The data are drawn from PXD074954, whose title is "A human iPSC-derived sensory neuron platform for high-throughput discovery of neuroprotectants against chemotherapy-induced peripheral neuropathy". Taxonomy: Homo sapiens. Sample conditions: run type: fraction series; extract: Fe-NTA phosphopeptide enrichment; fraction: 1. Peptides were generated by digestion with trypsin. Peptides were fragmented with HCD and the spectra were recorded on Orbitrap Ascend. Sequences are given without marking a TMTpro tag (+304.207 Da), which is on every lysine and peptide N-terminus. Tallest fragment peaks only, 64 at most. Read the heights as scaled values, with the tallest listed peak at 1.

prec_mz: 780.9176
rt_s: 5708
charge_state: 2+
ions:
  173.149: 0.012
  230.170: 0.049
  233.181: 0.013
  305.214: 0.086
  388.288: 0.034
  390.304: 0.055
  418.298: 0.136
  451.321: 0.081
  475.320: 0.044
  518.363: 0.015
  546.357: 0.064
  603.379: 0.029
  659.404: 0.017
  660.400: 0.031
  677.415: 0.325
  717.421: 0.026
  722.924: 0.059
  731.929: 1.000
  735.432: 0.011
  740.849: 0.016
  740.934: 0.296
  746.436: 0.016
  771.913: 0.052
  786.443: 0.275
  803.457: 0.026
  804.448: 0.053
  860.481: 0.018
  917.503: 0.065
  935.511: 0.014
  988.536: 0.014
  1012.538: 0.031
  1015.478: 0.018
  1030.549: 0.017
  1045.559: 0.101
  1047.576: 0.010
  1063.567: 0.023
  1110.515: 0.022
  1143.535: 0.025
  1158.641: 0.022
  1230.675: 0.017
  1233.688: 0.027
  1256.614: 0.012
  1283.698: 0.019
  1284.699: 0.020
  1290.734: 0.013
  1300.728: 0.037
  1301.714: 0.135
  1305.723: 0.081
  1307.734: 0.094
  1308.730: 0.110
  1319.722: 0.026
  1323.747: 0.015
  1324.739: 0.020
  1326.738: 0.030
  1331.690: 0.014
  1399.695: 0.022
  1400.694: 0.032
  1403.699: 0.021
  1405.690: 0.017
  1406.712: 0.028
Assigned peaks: y1 +K at 451.321, y3 +PE at 677.415, y7 at 1015.478, y9 +GA at 1143.535, b1 +L at 418.298, b2 +G at 475.320, b3 +A at 546.357, b4 +G at 603.379, b5 +G at 660.400, b6 +G at 717.421, b9 +S[+79.9663]PE at 1110.515, y3-H2O at 659.404, y4-H3PO4 at 746.436, y5-H3PO4 at 803.457, y6-H3PO4 at 860.481, y7-H3PO4 at 917.503, y8-H3PO4 at 988.536, y9-H3PO4 at 1045.559, b7-H3PO4 at 786.443, b9-H3PO4 at 1012.538, a1 at 390.304, a3 at 518.363, parent-H3PO4^2 at 731.929, parent-H2O^2 at 771.913, cleaved tag at 305.214
Ranking:
1. LGAGGGS[+79.9663]PEK (confident)
Modified residues: phosphorylation on S7; Chemical formula: C52[13C]14H112N13[15N]4O23P; Monoisotopic mass: 1559.8206 Da; Precursor mass error: +0.1 ppm; Share of listed intensity explained: 64%; Protein: E3 ubiquitin-protein ligase CHIP (STUB1, Q9UNE7); Protein positions: 13-22; Organism: Homo sapiens